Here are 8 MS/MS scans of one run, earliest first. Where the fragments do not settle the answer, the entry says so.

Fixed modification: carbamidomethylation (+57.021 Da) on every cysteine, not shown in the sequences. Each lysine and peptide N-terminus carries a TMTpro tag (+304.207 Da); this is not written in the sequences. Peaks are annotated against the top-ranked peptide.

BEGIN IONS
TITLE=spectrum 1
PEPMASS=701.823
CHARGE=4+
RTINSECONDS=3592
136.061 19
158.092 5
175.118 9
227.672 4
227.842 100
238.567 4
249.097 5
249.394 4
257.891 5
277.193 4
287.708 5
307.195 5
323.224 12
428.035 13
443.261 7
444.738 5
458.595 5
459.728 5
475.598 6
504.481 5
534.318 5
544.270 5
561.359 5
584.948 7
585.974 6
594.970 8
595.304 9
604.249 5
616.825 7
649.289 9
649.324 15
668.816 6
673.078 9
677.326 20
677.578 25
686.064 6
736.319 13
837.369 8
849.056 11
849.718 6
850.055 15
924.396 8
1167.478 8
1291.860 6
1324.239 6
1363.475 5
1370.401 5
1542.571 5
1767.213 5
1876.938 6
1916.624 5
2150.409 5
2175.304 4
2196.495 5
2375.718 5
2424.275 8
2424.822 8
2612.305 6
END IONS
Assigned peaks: y1 +R = 175.118; y6 = 649.289; y7 +S = 736.319; y8 +T = 837.369; y9 +S = 924.396; y11 +NE = 1167.478; b2 +TQ = 534.318; y1-NH3 = 158.092; p-H3PO4++++ = 677.326; p-H3PO4++++ 13C = 677.578
Match: TQHKDHS[+79.9663]DNESTSSENSGR
ID confidence: 85%
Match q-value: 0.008
Organism: Homo sapiens
Residues the ladder does not order: T1-Q2, H3-D8, N9-E10, S14-G18

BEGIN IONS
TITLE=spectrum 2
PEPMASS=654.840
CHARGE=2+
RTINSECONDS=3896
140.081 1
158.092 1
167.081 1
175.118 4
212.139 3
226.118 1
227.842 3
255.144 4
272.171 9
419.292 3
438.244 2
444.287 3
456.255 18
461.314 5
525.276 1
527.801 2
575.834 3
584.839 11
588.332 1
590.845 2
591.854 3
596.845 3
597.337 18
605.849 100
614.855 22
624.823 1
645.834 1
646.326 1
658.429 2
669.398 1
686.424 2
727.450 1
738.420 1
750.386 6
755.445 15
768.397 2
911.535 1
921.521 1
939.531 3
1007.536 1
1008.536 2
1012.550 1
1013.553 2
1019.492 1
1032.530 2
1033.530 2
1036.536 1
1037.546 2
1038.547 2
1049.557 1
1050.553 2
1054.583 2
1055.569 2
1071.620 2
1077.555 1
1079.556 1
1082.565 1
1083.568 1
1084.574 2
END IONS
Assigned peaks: y1 +R = 175.118; y2 +P = 272.171; y4 +PS = 456.255; b1 +R = 461.314; b3 +PQ = 686.424; y1-NH3 = 158.092; y2-NH3 = 255.144; y4-H2O = 438.244; y5-H3PO4 = 525.276; y7-H3PO4 = 750.386; b3-NH3 = 669.398; b4-H3PO4 = 755.445; b6-H3PO4 = 939.531; b6-H2O = 1019.492; a3 = 658.429; p-H3PO4++ = 605.849; p-H2O++ = 645.834; p-NH3++ = 646.326; PQ internal = 226.118
Match: RPQS[+79.9663]PSPR
ID confidence: 99%
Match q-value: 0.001
Organism: Homo sapiens
Residues the ladder does not order: P2-Q3, P5-S6

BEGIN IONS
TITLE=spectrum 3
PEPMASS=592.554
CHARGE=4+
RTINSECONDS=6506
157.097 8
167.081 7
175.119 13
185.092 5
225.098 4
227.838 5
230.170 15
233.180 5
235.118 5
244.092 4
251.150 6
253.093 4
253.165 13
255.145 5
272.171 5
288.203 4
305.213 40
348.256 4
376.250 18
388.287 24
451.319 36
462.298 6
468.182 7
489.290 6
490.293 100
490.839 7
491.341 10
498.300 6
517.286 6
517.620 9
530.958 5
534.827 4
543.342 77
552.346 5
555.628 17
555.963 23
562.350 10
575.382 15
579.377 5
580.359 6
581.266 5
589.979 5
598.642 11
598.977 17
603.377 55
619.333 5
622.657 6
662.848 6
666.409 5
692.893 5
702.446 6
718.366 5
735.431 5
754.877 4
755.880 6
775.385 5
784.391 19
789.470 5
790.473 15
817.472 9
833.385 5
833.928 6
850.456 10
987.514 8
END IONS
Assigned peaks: y1 +K = 451.319; y2 +Q = 579.377; y3 +S = 666.409; y11++ = 833.385; b1 +A = 376.250; b2 +N = 490.293; b3 +I = 603.377; b4 +V = 702.446; b5 +D = 817.472; y2-NH3 = 562.350; y4-H3PO4 = 735.431; y5-H3PO4 = 850.456; y6-H3PO4 = 987.514; y8-H3PO4++ = 619.333; y9-H3PO4++ = 662.848; y11-H3PO4++ = 784.391; y12-H3PO4++ = 833.928; a1 = 348.256; a2 = 462.298; a3 = 575.382; SH internal = 225.098; DQ internal = 244.092; HL internal = 251.150; HD internal = 253.093; DQSH internal = 468.182; whole tag = 305.213
Match: ANIVDQSHLHDS[+79.9663]SQK
ID confidence: 90%
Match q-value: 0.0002
Organism: Homo sapiens
Residues the ladder does not order: Q6-S12

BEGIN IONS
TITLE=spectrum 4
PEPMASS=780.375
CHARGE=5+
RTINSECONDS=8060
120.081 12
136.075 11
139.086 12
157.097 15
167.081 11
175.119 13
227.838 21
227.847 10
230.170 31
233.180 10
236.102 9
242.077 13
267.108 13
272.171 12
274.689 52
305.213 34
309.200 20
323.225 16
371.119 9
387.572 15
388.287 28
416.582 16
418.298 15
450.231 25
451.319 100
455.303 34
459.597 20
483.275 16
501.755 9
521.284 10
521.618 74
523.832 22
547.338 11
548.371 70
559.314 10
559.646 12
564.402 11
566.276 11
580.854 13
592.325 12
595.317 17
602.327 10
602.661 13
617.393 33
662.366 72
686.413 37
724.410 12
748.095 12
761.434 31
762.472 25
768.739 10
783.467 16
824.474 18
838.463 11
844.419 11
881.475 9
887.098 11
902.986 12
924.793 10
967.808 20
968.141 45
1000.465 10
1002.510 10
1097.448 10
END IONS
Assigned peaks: y1 +K = 451.319; y2 +P = 548.371; y2++ = 274.689; y5++ +PSS[+79.9663] = 450.231; b3++ +KTA = 455.303; b4++ +H = 523.832; b5++ +N = 580.854; b5+++ = 387.572; b6+++ +S = 416.582; b7+++ +E = 459.597; b8++ +A = 724.410; b8+++ = 483.275; b9+++ +D = 521.618; b10++ +L = 838.463; b10+++ = 559.314; b11++ +E = 902.986; b11+++ = 602.327; b20+++ = 1000.465; y3-H3PO4 = 617.393; y3-H3PO4++ = 309.200; EH internal = 267.108; imm F = 120.081; whole tag = 305.213; b10+++ 13C = 559.646; b11+++ 13C = 602.661
Match: KTAHNSEADLEES[+79.9663]FNEHELEPSS[+79.9663]PK
ID confidence: 70%
Next best: KTAHNSEADLEESFNEHELEPS[+79.9663]S[+79.9663]PK - 25%
Positional isomers that this scan does not fully resolve.
Organism: Homo sapiens

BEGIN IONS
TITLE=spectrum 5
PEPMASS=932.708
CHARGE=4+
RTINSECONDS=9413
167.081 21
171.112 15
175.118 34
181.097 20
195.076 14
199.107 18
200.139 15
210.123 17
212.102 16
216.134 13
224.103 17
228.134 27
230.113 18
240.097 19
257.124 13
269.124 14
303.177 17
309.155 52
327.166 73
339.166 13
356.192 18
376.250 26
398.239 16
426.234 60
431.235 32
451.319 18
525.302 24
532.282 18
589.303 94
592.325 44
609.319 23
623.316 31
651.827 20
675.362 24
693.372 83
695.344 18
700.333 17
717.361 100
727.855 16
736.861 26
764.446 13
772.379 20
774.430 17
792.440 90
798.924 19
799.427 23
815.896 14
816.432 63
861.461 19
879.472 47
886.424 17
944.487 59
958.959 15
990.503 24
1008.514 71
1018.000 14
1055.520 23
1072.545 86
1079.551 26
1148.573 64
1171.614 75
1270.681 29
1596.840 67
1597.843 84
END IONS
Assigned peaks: y1 +R = 175.118; y2 +Q = 303.177; y3 +Q = 431.235; y4 +T = 532.282; y5 +G = 589.303; y6 +Q = 717.361; y7 +V = 816.432; y8 +Q = 944.487; y9 +Q = 1072.545; y10 +V = 1171.614; y11 +V = 1270.681; y14 +PTQ = 1596.840; y14++ = 798.924; b1 +A = 376.250; b3 +SE = 592.325; b4 +T = 693.372; b5 +V = 792.440; b6 +S = 879.472; b7 +E = 1008.514; b8 +A = 1079.551; y6-NH3 = 700.333; y9-NH3 = 1055.520; b4-H2O = 675.362; b5-H2O = 774.430; b6-H2O = 861.461; b7-H2O = 990.503; b9-H3PO4 = 1148.573; a5 = 764.446; PT-CO internal = 171.112; PT-H2O internal = 181.097; PT internal = 199.107; QV-CO internal = 200.139; QT-H2O internal = 212.102; QV internal = 228.134; QT internal = 230.113; QQ internal = 257.124; PTQ-H2O internal = 309.155; PTQ internal = 327.166; VQQ internal = 356.192; VPTQ internal = 426.234; PTQVV internal = 525.302; y14++ 13C = 799.427; y14 13C = 1597.843
Match: ASETVSEAS[+79.9663]PGSTASQTGVPTQVVQQVQGTQQR
ID confidence: 98%
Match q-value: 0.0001
Organism: Homo sapiens
Residues the ladder does not order: S2-E3, S9-V19, P20-Q22

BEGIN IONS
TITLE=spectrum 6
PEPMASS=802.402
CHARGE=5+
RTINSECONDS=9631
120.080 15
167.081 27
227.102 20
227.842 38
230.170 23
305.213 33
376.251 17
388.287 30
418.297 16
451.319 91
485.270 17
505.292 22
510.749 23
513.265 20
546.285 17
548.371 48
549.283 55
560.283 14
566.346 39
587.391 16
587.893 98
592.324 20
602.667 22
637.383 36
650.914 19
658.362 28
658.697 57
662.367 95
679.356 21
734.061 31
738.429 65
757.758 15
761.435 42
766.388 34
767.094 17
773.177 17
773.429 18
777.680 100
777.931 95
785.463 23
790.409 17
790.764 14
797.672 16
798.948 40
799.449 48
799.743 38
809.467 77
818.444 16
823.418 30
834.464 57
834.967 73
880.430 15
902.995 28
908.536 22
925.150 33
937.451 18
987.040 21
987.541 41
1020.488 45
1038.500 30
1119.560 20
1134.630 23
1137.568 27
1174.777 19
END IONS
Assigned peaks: y1 +K = 451.319; y2 +P = 548.371; y5 +PPK = 1174.777; y5++ = 587.893; b1 +A = 376.251; b2 +E = 505.292; b3 +S = 592.324; b4 +S = 679.356; b5 +S = 766.388; b7 +GG = 880.430; b8 +G = 937.451; b9 +T = 1038.500; b10 +V = 1137.568; y7-H3PO4++ = 650.914; y10-H3PO4++ = 785.463; b9-H2O = 1020.488; b10-H2O = 1119.560; PSSAGI internal = 513.265; whole tag = 305.213
Match: AESSSGGGTVPSSAGILEQGPS[+79.9663]PGDGS[+79.9663]PPKPK
ID confidence: 60%
Next best: AESSSGGGTVPS[+79.9663]SAGILEQGPSPGDGS[+79.9663]PPKPK - 15%; AESSSGGGTVPSS[+79.9663]AGILEQGPSPGDGS[+79.9663]PPKPK - 15%
Positional isomers that this scan does not fully resolve.
Organism: Homo sapiens

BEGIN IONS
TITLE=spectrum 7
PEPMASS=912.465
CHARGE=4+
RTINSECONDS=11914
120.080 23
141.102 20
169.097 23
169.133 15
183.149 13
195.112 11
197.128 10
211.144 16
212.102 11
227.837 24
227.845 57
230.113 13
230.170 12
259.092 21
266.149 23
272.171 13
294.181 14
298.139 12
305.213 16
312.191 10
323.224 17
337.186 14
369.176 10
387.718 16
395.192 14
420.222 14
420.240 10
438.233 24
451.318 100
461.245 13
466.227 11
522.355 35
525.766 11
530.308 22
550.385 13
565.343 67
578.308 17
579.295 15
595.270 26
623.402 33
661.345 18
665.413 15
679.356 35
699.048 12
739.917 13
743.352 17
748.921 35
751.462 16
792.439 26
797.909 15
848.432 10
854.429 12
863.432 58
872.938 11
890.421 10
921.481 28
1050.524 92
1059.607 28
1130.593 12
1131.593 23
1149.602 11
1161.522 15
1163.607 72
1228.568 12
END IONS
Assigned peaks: y1 +K = 451.318; y2 +A = 522.355; y3 +T = 623.402; y4 +Q = 751.462; y8++ = 579.295; y13++ = 797.909; b1 +D = 420.240; b3 +SA = 578.308; b4 +T = 679.356; b5 +L = 792.439; b6 +E = 921.481; b7 +E = 1050.524; b8 +I = 1163.607; y8-H3PO4 = 1059.607; y8-H3PO4++ = 530.308; y13-H3PO4++ = 748.921; b4-H2O = 661.345; PA-CO internal = 141.102; PA internal = 169.097; IP-CO internal = 183.149; PP internal = 195.112; IP internal = 211.144; TQ-H2O internal = 212.102; TQ internal = 230.113; EE internal = 259.092; PPA internal = 266.149; PLT-H2O internal = 294.181; PLT internal = 312.191; PPAA internal = 337.186; PPAAT internal = 438.233; imm F = 120.080; whole tag = 305.213
Match: DSATLEEIPLTQTSDFPPAATPAS[+79.9663]AQTAK
ID confidence: 90%
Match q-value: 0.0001
Organism: Homo sapiens
Residues the ladder does not order: S2-A3, P9-F16, P17-T21, P22-A25

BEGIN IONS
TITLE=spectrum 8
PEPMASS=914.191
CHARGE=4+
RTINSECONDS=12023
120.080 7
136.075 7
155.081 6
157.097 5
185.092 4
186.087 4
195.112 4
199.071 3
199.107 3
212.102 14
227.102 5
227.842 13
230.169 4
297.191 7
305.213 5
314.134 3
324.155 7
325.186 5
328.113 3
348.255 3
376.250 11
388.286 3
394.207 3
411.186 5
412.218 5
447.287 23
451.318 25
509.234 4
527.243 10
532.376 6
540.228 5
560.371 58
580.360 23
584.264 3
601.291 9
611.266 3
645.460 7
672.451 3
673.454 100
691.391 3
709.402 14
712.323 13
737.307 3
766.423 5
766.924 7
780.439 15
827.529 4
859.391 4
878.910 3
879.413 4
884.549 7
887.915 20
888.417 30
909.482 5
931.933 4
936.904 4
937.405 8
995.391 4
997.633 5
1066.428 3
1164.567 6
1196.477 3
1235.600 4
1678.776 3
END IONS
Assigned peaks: y1 +K = 451.318; y2 +E = 580.360; y3 +E = 709.402; y4 +A = 780.439; y5 +E = 909.482; y14++ = 936.904; b1 +A = 376.250; b2 +A = 447.287; b3 +L = 560.371; b4 +I = 673.454; b6 +PG = 827.529; b7 +G = 884.549; b8 +L = 997.633; y3-H2O = 691.391; y8-H3PO4 = 1164.567; y9-H3PO4 = 1235.600; y14-H3PO4++ = 887.915; a1 = 348.255; a3 = 532.376; a4 = 645.460; PG internal = 155.081; SP-CO internal = 157.097; SP internal = 185.092; GQ internal = 186.087; PP internal = 195.112; PE-CO internal = 199.107; PGG internal = 212.102; PE internal = 227.102; PES internal = 314.134; PPE internal = 324.155; IPGG internal = 325.186; SPPE internal = 411.186; PGGLS internal = 412.218; PGGLSD internal = 527.243; PPESE internal = 540.228; PPESEA internal = 611.266; imm F = 120.080; imm Y = 136.075; whole tag = 305.213; y14-H3PO4++ 13C = 888.417; y14++ 13C = 937.405
Match: AALIPGGLSDGQFYSPPESEAGS[+79.9663]EEAEEK
ID confidence: 95%
Organism: Homo sapiens
Residues the ladder does not order: P5-G6, S9-S15, P16-E24

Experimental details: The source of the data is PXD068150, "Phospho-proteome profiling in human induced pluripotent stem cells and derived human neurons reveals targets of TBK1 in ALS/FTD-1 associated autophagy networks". The sample derives from Homo sapiens. Sample conditions: method: TMTpro 18-plex, Orbitrap HCD MS2. The peptides come from proteins digested with trypsin. Tandem mass spectra were obtained by HCD.